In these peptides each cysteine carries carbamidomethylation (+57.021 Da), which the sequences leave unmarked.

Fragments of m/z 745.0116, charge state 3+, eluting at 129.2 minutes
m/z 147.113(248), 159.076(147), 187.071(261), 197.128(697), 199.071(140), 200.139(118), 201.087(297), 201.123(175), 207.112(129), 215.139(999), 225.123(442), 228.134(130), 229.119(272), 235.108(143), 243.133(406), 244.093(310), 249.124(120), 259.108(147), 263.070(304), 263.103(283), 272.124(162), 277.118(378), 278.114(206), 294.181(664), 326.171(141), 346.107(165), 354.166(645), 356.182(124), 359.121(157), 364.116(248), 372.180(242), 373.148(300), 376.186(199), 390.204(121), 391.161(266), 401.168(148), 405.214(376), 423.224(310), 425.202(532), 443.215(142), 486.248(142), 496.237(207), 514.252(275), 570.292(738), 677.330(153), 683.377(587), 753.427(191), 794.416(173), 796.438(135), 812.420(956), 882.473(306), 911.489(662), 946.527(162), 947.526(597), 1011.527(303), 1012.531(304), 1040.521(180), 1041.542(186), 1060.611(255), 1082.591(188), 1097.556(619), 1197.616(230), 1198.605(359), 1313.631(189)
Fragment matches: 215.14 [a2]; 812.42 [y6]; 570.29 [y4]; 294.18 [y2]; 911.49 [y7]; 354.17 [b3-H2O]; 1097.56 [y9]; 683.38 [y5]; 425.20 [b4-H2O]; 225.12 [b2-H2O]; 243.13 [b2]; 277.12 [int FE]; 405.21 [y3-H2O]; 1198.61 [y10]; 244.09 [int NE]; 423.22 [y3]; 201.09 [int EA]; 514.25 [b5]; 229.12 [int EV]; 187.07 [int GE]; 147.11 [y1]; 372.18 [b3]; 496.24 [b5-H2O]; 278.11 [int YN]; 1313.63 [y11]; 1040.52 [y8]; 201.12 [int EV-CO]; 794.42 [y6-H2O]; 272.12 [int EAA]; 359.12 [int NED]; 259.11 [int FE-H2O]; 159.08 [int TG]; 235.11 [int AY]; 443.22 [b4]; 207.11 [int AY-CO]; 390.20 [int ELF]; 249.12 [int FE-CO]
Rank 1: EIEAAYNEDTGEVELFEFK
Match probability: 99%
Modified residues: none | Elemental formula: C100H145N21O37 | Calculated monoisotopic mass: 2232.0110 Da | Precursor error: +0.9 ppm | Intensity explained: 67% | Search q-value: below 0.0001 | Neutral mass: 2232.013 Da

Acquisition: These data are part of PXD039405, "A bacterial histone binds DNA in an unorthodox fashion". The sample: organism: Bdellovibrio bacteriovorus; material: cells; extract: whole cell extract; method: Q Exactive, HCD, 120 min gradient. Enzyme used for proteolysis: trypsin. Fragmentation | HCD.